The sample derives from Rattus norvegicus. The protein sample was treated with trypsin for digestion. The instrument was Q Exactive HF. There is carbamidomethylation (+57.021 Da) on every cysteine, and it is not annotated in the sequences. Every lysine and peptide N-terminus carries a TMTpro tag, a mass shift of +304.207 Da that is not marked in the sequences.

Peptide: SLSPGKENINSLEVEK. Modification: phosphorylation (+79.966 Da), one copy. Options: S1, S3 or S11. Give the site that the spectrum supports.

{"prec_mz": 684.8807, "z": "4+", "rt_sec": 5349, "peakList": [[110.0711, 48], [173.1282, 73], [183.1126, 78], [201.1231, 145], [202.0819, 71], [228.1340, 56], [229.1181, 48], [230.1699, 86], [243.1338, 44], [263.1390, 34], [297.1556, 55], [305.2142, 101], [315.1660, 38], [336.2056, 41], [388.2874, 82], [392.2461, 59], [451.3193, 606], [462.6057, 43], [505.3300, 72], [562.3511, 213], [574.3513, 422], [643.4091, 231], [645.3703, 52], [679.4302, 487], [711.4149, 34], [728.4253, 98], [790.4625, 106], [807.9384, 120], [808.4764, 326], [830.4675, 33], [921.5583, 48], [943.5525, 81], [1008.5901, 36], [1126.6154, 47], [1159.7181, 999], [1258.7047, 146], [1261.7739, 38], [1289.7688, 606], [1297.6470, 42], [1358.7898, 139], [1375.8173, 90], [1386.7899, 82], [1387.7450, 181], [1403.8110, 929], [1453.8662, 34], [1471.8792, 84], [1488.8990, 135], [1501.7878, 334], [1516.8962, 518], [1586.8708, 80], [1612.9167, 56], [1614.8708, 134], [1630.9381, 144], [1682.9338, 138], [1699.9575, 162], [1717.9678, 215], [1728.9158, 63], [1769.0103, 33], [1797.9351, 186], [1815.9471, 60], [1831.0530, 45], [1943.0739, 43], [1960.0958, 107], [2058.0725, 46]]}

The modified residue is S3: SLS[Phospho]PGKENINSLEVEK. Compatible with b1 at 392.2461 and b2 at 505.3300: S3. Not compatible: S1. Judged by b6 at 1258.7047, b7 at 1387.7450 and b8 at 1501.7878, the fit is to S3 and not to S11.

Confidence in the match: 99%
Interpreted peaks: internal SL-28 (173.1282) | internal SL-18 (183.1126) | internal SL (201.1231) | internal NS (202.0819) | internal NI (228.1340) | internal EV (229.1181) | internal LE (243.1338) | internal INS-18 (297.1556) | tag ion (305.2142) | internal INS (315.1660) | b1 (392.2461) | y1 (451.3193) | b2 (505.3300) | y2-18 (562.3511) | b3-98 (574.3513) | y3 (679.4302) | b5-98 (728.4253) | y4-18 (790.4625) | b9^2+ (807.9384) | y4 (808.4764) | internal PGKEN (830.4675) | y5 (921.5583) | internal PGKENI (943.5525) | y6 (1008.5901) | b6 (1258.7047) | b7-98 (1289.7688) | b7 (1387.7450) | b8-98 (1403.8110) | b8 (1501.7878) | b9-98 (1516.8962) | a9 (1586.8708) | b9 (1614.8708) | b10-98 (1630.9381) | b11-98 (1717.9678) | b10 (1728.9158) | b11-18 (1797.9351) | b11 (1815.9471) | b12-98 (1831.0530) | b13-98 (1960.0958) | b13 (2058.0725)